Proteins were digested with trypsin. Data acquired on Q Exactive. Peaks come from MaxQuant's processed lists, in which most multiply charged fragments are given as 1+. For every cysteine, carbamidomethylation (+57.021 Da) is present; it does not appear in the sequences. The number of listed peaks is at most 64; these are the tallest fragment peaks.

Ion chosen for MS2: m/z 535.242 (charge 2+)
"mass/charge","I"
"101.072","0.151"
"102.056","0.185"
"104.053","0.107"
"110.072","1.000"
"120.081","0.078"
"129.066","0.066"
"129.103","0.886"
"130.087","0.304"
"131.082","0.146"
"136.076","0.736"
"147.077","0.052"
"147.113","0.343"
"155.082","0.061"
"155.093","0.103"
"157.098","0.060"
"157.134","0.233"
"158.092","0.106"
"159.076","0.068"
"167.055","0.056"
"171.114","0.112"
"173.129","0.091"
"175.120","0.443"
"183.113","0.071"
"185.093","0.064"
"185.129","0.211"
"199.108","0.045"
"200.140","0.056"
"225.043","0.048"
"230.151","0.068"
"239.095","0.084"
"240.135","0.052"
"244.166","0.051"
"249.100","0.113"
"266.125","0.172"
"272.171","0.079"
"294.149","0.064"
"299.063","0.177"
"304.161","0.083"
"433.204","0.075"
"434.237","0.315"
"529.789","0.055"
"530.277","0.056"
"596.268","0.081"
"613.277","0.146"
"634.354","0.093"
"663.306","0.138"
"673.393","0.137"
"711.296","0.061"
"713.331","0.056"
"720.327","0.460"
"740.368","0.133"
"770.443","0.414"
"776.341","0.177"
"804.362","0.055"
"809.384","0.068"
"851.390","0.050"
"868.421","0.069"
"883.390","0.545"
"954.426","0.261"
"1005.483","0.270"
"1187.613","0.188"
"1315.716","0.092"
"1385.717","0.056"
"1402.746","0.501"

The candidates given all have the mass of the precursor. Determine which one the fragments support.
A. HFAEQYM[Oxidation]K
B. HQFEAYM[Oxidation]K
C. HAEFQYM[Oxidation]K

B, which is HQFEAYM[Oxidation]K. Matched ions (b and y): 4 for A, 6 for B and 4 for C.

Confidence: 99%
Identified fragments: 110.07 H immonium | 129.10 y1-H2O | 136.08 Y immonium | 147.11 y1 | 130.09 y1-NH3 | 102.06 E immonium | 776.34 b6 | 266.13 b2 | 101.07 Q immonium | 613.28 b5 | 740.37 y6-CH4SO | 249.10 b2-NH3 | 104.05 M immonium | 120.08 F immonium | 868.42 y7-CH4SO | 230.15 y2-CH4SO | 294.15 y2 | 804.36 y6